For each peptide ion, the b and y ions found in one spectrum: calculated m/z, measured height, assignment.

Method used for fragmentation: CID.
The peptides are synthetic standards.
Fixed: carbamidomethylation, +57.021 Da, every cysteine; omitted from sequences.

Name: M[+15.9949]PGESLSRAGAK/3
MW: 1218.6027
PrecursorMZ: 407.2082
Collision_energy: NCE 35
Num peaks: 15
147.113 5 y1
245.095 10 b2
275.171 3 y3
295.174 13 y6^2+
302.117 8 b3
346.208 5 y4
351.716 59 y7^2+
395.233 41 y8^2+
437.708 5 b8^2+
459.754 10 y9^2+
488.265 100 y10^2+
502.310 3 y5
518.192 5 b5
536.791 92 y11^2+
589.342 3 y6

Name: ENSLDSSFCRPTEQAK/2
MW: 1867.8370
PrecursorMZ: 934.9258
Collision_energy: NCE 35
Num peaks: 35
331.125 2 b3
346.208 4 y3
475.251 3 y4
495.245 1 y8^2+
559.236 5 b5
568.779 3 y9^2+
576.299 2 y5
612.296 3 y10^2+
646.268 4 b6
647.280 2 b11^2+
655.812 100 y11^2+
673.352 24 y6
697.804 1 b12^2+
713.325 10 y12^2+
733.300 2 b7
762.325 3 b13^2+
769.867 12 y13^2+
813.383 26 y14^2+
826.354 4 b14^2+
829.453 15 y7
861.873 14 b15^2+
870.404 41 y15^2+
880.368 5 b8
989.483 18 y8
1136.552 19 y9
1196.500 27 b10
1223.584 17 y10
1293.553 6 b11
1310.616 52 y11
1394.600 6 b12
1425.643 16 y12
1523.643 23 b13
1538.727 2 y13
1651.702 11 b14
1722.739 11 b15

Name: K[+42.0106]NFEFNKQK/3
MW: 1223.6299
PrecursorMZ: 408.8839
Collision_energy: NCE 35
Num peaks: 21
143.081 4 b2^2+
147.113 8 y1
202.137 1 y3^2+
259.158 5 y4^2+
275.171 5 y2
285.156 28 b2
332.692 55 y5^2+
397.214 16 y6^2+
403.266 50 y3
432.224 19 b3
470.748 100 y7^2+
475.740 3 b7^2+
517.309 19 y4
527.769 80 y8^2+
539.769 4 b8^2+
561.267 35 b4
664.378 11 y5
708.335 4 b5
793.420 3 y6
822.378 2 b6
950.473 3 b7

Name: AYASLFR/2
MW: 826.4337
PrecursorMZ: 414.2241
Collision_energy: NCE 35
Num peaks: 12
175.119 1 y1
235.108 47 b2
261.655 1 y4^2+
306.145 17 b3
322.187 10 y2
378.706 4 y6^2+
393.177 4 b4
435.271 7 y3
506.261 4 b5
522.303 32 y4
593.341 100 y5
756.404 1 y6

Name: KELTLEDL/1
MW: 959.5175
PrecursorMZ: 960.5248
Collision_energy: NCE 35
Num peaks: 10
371.229 9 b3
376.171 2 y3
472.277 7 b4
489.255 2 y4
585.361 26 b5
590.303 4 y5
703.387 8 y6
714.403 44 b6
829.430 100 b7
832.430 4 y7

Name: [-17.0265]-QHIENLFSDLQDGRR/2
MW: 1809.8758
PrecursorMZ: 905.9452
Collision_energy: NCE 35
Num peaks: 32
362.182 21 b3
388.242 48 y3
473.739 2 y8^2+
491.225 22 b4
503.268 2 y4
534.243 1 b9^2+
547.273 2 y9^2+
603.815 3 y10^2+
605.268 65 b5
631.327 2 y5
654.815 2 b11^2+
660.836 48 y11^2+
712.328 2 b12^2+
718.352 100 b6
725.358 8 y12^2+
740.839 2 b13^2+
744.411 31 y6
781.900 6 y13^2+
818.889 4 b14^2+
850.429 10 y14^2+
859.438 4 y7
865.420 27 b7
946.470 3 y8
952.452 4 b8
1067.479 66 b9
1093.538 4 y9
1180.563 9 b10
1206.623 2 y10
1308.622 10 b11
1320.666 2 y11
1423.649 57 b12
1636.771 10 b14

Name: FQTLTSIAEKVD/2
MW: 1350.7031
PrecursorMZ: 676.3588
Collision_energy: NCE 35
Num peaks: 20
233.113 5 y2
276.134 13 b2
361.208 12 y3
377.182 6 b3
488.271 2 y9^2+
490.266 13 b4
538.795 4 y10^2+
560.306 21 b10^2+
561.288 36 y5
591.314 23 b5
602.825 4 y11^2+
609.840 100 b11^2+
761.404 14 y7
791.430 16 b7
862.452 29 y8
975.536 12 y9
991.509 20 b9
1076.583 33 y10
1119.604 16 b10
1218.673 2 b11

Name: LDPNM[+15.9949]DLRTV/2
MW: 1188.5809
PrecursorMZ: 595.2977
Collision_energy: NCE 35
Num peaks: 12
229.118 1 b2
375.235 2 y3
481.242 100 y8^2+
486.234 1 b8^2+
488.319 3 y4
536.758 5 b9^2+
538.756 3 y9^2+
587.249 3 b5
702.276 1 b6
815.360 1 b7
961.477 4 y8
971.461 1 b8

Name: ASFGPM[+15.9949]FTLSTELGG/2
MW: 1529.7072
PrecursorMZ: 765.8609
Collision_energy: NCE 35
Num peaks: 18
246.145 12 y3
363.166 5 b4
375.187 7 y4
476.235 17 y5
563.267 71 y6
607.254 24 b6
676.351 62 y7
754.323 36 b7
777.399 29 y8
855.371 38 b8
924.467 29 y9
968.455 100 b9
1055.487 29 b10
1071.503 7 y10
1156.534 19 b11
1168.555 14 y11
1225.577 19 y12
1285.577 62 b12

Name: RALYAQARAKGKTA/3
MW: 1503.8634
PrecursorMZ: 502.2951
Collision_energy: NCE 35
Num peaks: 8
191.103 7 y2
465.778 5 y9^2+
565.333 21 b10^2+
575.351 5 y6
593.844 9 b11^2+
639.370 5 y12^2+
657.891 100 b12^2+
674.888 7 y13^2+

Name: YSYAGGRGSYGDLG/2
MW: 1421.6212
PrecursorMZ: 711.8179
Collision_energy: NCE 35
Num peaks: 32
251.103 5 b2
304.150 2 y3
361.172 5 y4
414.166 9 b3
441.209 4 y9^2+
450.204 4 b9^2+
469.720 4 y10^2+
485.203 14 b4
505.239 3 y11^2+
524.235 17 y5
531.736 5 b10^2+
542.225 6 b5
560.246 5 b11^2+
586.770 24 y12^2+
599.246 10 b6
611.267 6 y6
617.760 72 b12^2+
630.286 16 y13^2+
668.289 18 y7
674.302 100 b13^2+
755.347 17 b7
812.369 4 b8
824.390 2 y8
881.411 19 y9
899.401 17 b9
938.433 65 y10
1009.470 27 y11
1062.464 30 b10
1119.485 10 b11
1172.533 13 y12
1234.512 25 b12
1259.565 2 y13